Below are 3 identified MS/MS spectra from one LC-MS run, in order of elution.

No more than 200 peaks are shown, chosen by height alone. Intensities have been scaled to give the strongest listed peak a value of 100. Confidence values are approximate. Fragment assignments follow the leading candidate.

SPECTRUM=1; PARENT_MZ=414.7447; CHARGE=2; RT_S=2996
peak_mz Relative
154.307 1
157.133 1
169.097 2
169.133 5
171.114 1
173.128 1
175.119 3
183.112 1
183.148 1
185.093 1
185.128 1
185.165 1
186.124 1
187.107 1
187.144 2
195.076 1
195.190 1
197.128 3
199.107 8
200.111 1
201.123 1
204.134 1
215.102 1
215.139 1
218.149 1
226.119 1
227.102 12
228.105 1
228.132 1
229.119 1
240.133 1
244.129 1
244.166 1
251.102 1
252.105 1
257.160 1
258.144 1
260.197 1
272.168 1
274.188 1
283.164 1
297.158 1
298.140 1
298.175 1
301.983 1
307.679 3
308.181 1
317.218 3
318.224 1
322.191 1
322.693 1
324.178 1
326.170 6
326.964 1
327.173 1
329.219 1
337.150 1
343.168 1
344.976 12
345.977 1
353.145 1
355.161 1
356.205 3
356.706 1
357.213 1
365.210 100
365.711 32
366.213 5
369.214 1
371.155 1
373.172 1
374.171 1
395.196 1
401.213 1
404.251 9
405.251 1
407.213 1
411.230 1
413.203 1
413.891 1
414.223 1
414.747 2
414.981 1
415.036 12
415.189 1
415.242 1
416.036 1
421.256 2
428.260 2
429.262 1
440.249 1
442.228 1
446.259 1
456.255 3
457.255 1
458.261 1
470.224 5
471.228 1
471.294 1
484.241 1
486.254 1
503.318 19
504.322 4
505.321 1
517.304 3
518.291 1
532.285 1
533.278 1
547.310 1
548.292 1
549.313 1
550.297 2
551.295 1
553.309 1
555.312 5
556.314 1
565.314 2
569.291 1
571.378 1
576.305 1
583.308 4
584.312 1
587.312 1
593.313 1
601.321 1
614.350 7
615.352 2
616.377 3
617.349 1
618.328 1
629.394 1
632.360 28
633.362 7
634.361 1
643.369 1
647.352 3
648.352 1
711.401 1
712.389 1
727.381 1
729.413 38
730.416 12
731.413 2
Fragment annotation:
169.10 → int VS-H2O
169.13 → a2
171.11 → int GI
187.11 → int VS
197.13 → b2
199.11 → int PE-CO
200.11 → int PE-CO 13C
201.12 → int EV-CO
226.12 → int VSG-H2O
227.10 → int PE
228.11 → int PE 13C
229.12 → int EV
240.13 → int SGI-H2O
244.13 → int VSG
258.14 → int SGI
260.20 → y2
298.18 → a3
307.68 → y6-H2O^2
308.18 → y6-H2O^2 13C
317.22 → y3
318.22 → y3 13C
326.17 → b3
327.17 → b3 13C
356.21 → y7-H2O^2
356.71 → y7-H2O^2 13C
357.21 → int VSGI
365.21 → y7^2
365.71 → y7^2 13C
366.21 → y7^2 13C2
373.17 → int EVSG
404.25 → y4
405.25 → y4 13C
413.20 → int PEVS
414.75 → parent^2
470.22 → int PEVSG
471.23 → int PEVSG 13C
503.32 → y5
504.32 → y5 13C
505.32 → y5 13C2
569.29 → b6
583.31 → int PEVSGI
584.31 → int PEVSGI 13C
614.35 → y6-H2O
615.35 → y6-H2O 13C
632.36 → y6
633.36 → y6 13C
634.36 → y6 13C2
711.40 → y7-H2O
712.39 → y7-NH3
729.41 → y7
730.42 → y7 13C
731.41 → y7 13C2
Suggested sequence: VPEVSGIK, probability 99%
Precursor mass error: -0.5 ppm; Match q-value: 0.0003; From protein: UPF0098 protein aq_1250 (aq_1250, O67293); Order not fixed by the main ion series: I7-K8

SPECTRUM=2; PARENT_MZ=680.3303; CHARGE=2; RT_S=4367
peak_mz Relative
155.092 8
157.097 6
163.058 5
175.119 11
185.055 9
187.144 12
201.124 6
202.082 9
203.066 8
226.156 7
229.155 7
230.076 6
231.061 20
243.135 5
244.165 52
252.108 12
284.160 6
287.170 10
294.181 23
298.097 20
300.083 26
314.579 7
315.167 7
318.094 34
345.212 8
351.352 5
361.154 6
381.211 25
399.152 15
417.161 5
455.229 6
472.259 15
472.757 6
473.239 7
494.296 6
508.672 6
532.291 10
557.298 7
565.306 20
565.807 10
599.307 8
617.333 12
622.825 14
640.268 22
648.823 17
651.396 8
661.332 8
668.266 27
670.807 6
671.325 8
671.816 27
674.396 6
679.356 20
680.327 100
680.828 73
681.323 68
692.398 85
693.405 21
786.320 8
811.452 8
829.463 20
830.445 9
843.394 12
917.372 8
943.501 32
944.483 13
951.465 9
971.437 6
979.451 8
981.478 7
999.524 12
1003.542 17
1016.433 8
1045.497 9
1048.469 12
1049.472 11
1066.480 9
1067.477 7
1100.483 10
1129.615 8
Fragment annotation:
201.12 → int LS
203.07 → a2
231.06 → b2
252.11 → int NH
294.18 → y2
300.08 → b3-H2O
318.09 → b3
381.21 → y3
399.15 → b4-H2O
417.16 → b4
472.26 → y8^2
472.76 → y8^2 13C
494.30 → y4
565.31 → y10^2
565.81 → y10^2 13C
622.83 → y11^2
640.27 → a6
668.27 → b6
671.33 → parent-H2O^2
671.82 → parent-NH3^2
674.40 → y6-H2O
680.33 → parent^2
680.83 → parent^2 13C
692.40 → y6
693.41 → y6 13C
811.45 → y7-H2O
829.46 → y7
943.50 → y8
979.45 → b9
1048.47 → b10-H2O
1049.47 → b10-H2O 13C
1066.48 → b10
1067.48 → b10 13C
1129.62 → y10
Suggested sequence: DDSVNHPTLSFK, probability 99%
Precursor mass error: -0.4 ppm; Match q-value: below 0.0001; From protein: Threonine synthase (thrC1, O66864); Order not fixed by the main ion series: P7-T8, F11-K12

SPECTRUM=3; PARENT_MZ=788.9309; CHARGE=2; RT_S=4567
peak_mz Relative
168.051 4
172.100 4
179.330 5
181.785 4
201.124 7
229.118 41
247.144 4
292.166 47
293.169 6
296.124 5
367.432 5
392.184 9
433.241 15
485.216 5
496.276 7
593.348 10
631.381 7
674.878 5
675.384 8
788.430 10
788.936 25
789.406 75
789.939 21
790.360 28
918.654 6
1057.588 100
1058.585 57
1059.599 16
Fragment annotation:
201.12 → a2
229.12 → b2
292.17 → int YK
293.17 → int YK 13C
392.18 → b3
433.24 → y5
593.35 → y12^2
631.38 → y7
674.88 → y13^2
675.38 → y13^2 13C
788.94 → parent^2
1057.59 → y11
1058.59 → y11 13C
Suggested sequence: VEYKPSEIVVSAGAK, probability 90%
Precursor mass error: -2.3 ppm; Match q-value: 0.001; From protein: Probable aspartate/prephenate aminotransferase (aspC, O67781); Order not fixed by the main ion series: V1-E2, P5-I8, S11-K15

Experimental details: Sample from Aquifex aeolicus. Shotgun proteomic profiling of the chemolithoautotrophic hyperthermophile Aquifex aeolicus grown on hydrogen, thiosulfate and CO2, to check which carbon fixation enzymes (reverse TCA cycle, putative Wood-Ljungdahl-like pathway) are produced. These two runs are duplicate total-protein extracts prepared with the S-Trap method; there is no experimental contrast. Recorded for this sample: strain: VF5; material: cells; medium: SME mineral medium with thiosulfate under H2/CO2; time: late exponential phase; extract: total protein extract (5% SDS), S-Trap digestion. The protease here was trypsin. Spectra from Q Exactive, fragmentation method HCD.